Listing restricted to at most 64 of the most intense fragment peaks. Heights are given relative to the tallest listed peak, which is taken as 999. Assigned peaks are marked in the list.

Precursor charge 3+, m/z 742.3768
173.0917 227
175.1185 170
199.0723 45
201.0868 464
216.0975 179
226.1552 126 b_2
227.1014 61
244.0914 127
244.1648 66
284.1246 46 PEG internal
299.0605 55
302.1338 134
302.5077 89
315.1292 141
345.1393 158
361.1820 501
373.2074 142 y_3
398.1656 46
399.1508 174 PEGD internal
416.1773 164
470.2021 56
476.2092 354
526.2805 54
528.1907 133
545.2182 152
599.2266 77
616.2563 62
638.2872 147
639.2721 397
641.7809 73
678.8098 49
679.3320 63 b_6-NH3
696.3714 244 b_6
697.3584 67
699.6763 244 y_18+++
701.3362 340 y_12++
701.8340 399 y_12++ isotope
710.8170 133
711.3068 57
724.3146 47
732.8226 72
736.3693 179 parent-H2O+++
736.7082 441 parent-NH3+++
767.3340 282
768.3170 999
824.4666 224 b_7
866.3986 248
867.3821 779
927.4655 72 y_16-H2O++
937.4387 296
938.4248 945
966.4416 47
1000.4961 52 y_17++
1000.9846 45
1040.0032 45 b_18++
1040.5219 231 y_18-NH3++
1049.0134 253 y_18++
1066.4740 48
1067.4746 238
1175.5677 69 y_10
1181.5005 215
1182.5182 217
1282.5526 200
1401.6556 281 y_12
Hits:
  KPQDNLKPEGDFERPTPEK (90%)
Modifications: none; Elemental formula: C97H153N27O33; Precursor mass error: -1.7 ppm; Intensity explained: 28%; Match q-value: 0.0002; Observed mass: 2224.109 Da; Residues whose order the peaks leave open: Q3-L6, P8-E9, G10-T16, P17-E18

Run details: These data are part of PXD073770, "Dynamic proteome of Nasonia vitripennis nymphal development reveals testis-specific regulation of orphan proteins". This sample is of Nasonia vitripennis origin. Protease for the digest: trypsin. Run on Q Exactive HF.